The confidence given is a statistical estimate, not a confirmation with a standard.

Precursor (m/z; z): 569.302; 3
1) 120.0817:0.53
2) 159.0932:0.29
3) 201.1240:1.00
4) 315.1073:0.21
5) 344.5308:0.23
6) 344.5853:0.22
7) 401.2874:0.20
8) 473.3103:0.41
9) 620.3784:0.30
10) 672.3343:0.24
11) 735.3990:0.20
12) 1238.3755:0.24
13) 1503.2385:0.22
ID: DLWKELDADFAALAK [90%]
Monoisotopic mass: 1704.8723 Da | Explained intensity: 69% | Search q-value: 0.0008 | Neutral mass: 1704.884 Da | Residues whose order the peaks leave open: D1-E5, L6-A8, A11-K15
Ions assigned: imm F (120.0817); imm W (159.0932); a_2 (201.1240); y_5 (473.3103); y_6 (620.3784); b_5 (672.3343); y_7 (735.3990)

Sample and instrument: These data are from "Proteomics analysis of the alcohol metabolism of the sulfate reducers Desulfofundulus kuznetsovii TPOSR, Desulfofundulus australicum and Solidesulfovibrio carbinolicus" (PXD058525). The sample: material: cells; genotype: wild type; treatment: electron donor: methanol; dose: 20 mM; medium: sulfate basal medium with cobalt and vitamin B12; time: mid-exponential phase. The protease here was trypsin. Mass spectrometer Orbitrap Exploris 480, fragmentation HCD.